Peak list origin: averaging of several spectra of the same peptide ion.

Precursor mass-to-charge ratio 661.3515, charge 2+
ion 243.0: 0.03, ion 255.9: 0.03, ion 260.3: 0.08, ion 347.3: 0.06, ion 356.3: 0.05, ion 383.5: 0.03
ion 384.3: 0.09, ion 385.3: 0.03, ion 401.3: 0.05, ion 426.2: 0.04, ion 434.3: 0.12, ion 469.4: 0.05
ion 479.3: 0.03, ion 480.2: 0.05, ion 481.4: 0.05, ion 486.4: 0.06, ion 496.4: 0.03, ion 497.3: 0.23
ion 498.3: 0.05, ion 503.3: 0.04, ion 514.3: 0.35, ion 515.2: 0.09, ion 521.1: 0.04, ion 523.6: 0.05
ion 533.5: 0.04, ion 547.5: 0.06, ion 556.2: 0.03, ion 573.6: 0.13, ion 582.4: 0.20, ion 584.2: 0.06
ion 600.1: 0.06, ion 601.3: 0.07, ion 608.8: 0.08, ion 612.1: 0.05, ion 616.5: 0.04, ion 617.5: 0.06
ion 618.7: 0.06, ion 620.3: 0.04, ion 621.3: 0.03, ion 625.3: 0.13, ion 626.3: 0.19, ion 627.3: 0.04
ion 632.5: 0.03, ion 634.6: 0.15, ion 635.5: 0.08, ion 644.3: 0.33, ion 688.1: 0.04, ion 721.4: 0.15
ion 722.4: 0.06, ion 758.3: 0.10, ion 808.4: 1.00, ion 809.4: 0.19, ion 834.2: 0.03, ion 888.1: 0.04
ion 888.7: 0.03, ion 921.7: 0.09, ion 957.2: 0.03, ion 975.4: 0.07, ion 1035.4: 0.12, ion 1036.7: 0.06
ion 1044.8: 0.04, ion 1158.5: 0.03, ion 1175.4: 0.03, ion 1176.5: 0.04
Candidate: SAQNISSSISSLK
Probability: 99%
Modified residues: none
Theoretical neutral mass: 1320.6885 Da
Backbone bonds with an ion: 10 of 12
Protein match: Ubiquitin conjugation factor E4 (ufd2, Q9HE05)
Position in protein: 315-327
Order taken from the database: S1-A2, L12-K13
Labelled peaks:
260.3	y2
347.3	y3
384.3	b4-NH3
385.3	b4-NH3 iso1
401.3	b4
434.3	y4
486.4	a5
496.4	b5-H2O
497.3	b5-NH3
498.3	b5-NH3 iso1
514.3	b5
515.2	b5 iso1
547.5	y5
573.6	y11-H2O²⁺
582.4	y11²⁺
601.3	b6
608.8	y12-H2O²⁺
616.5	y6-H2O
634.6	y6
635.5	y6 iso1
721.4	y7
722.4	y7 iso1
758.3	b8-NH3
808.4	y8
809.4	y8 iso1
921.7	y9
975.4	b10
1035.4	y10
1158.5	b12-NH3

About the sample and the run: This sample is of Schizosaccharomyces pombe origin. Method used for fragmentation: CID. MS2 resolution: low (0.5 m/z tolerance).